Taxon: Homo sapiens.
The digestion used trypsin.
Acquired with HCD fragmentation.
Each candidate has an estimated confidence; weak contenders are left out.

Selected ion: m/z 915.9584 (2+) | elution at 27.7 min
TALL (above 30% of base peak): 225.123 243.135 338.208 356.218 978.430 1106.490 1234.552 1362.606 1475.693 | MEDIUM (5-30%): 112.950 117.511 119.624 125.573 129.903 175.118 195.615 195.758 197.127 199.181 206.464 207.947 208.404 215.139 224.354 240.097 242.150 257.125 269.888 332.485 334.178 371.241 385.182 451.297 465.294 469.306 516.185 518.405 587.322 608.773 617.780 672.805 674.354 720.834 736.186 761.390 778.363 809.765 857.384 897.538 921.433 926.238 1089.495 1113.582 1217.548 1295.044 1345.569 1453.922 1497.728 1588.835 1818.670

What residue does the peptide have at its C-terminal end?
Residue: arginine (R).

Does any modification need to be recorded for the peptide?
Yes, as follows: acetylation on the N-terminus and carbamidomethylation on C9.

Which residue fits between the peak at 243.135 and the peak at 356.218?
Here the gap is 113.083, a match for leucine or isoleucine (L/I) with its residue mass of 113.084.

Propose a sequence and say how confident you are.
#1 [Acetyl]-SLIIQQQGC[Carbamidomethyl]SSSEPVR, 0.99

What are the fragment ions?
175.118 y1, 371.241 y3, 587.322 y5, 674.354 y6, 761.390 y7, 978.430 y9, 1106.490 y10, 1234.552 y11, 617.780 y11^2, 1362.606 y12, 1475.693 y13, 243.135 b2, 356.218 b3, 469.306 b4, 608.773 y11-H2O^2, 1345.569 y12-NH3, 672.805 y12-H2O^2, 225.123 b2-H2O, 338.208 b3-H2O, 451.297 b4-H2O, 215.139 a2, 197.127 internal-PV, 242.150 internal-IQ, 257.125 internal-QQ, 385.182 internal-QQQ

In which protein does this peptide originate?
Mucin-5AC (MUC5AC, P98088), residues 5538 to 5553.

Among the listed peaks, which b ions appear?
b2, b3 and b4.

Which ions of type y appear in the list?
y1, y3, y5, y6, y7, y9, y10, y11, y12 and y13.

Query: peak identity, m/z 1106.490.
mz=1106.490; ion=y10; description=the last 10 residues (QGCSSSEPVR), charge 1+